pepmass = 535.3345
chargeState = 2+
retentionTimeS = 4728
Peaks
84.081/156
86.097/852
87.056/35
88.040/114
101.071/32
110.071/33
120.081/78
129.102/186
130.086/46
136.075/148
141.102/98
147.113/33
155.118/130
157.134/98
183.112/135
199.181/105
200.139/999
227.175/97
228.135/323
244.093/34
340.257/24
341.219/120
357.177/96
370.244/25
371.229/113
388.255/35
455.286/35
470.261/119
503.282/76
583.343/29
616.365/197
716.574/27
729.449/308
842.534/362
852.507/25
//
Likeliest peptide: NIILLDQLK (prob. 99%)
Modifications: none | Calculated mass: 1068.6543 Da | Intensity explained: 85% | Bond coverage: 6 of 8 | Taxon: Streptococcus mutans
Fragment annotation: imm K-NH3 = 84.08; imm L/I = 86.10; a1 = 87.06; imm D = 88.04; imm Q = 101.07; y1-H2O = 129.10; y1-NH3 = 130.09; y1 = 147.11; internal-II-CO = 199.18; a2 = 200.14; internal-II = 227.18; b2 = 228.14; internal-DQ = 244.09; internal-IIL = 340.26; b3 = 341.22; internal-LDQ = 357.18; y3-H2O = 370.24; y3-NH3 = 371.23; y3 = 388.26; internal-ILLD = 455.29; internal-LLDQ = 470.26; y4 = 503.28; y5 = 616.37; y6 = 729.45; y7 = 842.53

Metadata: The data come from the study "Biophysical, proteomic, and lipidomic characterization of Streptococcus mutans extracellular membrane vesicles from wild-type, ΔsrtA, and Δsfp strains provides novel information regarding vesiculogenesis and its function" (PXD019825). The biological material was derived from Streptococcus mutans serotype C. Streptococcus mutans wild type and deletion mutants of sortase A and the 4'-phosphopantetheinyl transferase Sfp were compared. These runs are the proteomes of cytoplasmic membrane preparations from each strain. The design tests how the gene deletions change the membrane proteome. The sample: material: cytoplasmic membrane; medium: Terleckyj defined medium; genotype: sfp deletion. The digestion used trypsin. Measured on Q Exactive HF.